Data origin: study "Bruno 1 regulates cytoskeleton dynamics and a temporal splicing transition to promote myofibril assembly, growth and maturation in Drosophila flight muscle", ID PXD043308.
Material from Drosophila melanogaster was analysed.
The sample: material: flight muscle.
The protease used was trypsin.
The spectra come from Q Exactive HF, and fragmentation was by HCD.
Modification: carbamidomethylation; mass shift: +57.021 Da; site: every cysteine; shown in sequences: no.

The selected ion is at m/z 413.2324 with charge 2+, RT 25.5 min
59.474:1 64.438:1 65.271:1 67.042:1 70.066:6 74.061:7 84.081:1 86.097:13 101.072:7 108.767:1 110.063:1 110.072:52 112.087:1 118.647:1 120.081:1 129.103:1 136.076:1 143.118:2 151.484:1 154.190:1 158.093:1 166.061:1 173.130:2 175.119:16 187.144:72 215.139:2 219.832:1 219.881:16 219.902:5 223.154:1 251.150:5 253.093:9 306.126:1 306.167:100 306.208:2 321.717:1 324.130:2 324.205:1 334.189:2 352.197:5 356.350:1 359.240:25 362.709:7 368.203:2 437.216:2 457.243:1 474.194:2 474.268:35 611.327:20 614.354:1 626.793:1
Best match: TLHDALR
Posterior probability: 98%
Mods: none; Molecular formula: C35H60N12O11; Monoisotopic mass: 824.4505 Da; Precursor mass error: -0.2 ppm; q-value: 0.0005; Taxon: Drosophila melanogaster; Neutral mass: 824.450 Da
Peaks accounted for:
  175.119 y1
  359.240 y3
  474.268 y4
  611.327 y5
  306.167 y5^2+
  362.709 y6^2+
  215.139 b2
  352.197 b3
  158.093 y1-17
  457.243 y4-17
  334.189 b3-18
  74.061 a1
  187.144 a2
  324.205 a3
  223.154 int LH-28
  251.150 int LH
  253.093 int HD
  324.130 int HDA
  437.216 int LHDA
  86.097 Imm-L/I
  110.072 Imm-H
  112.087 Imm-R-17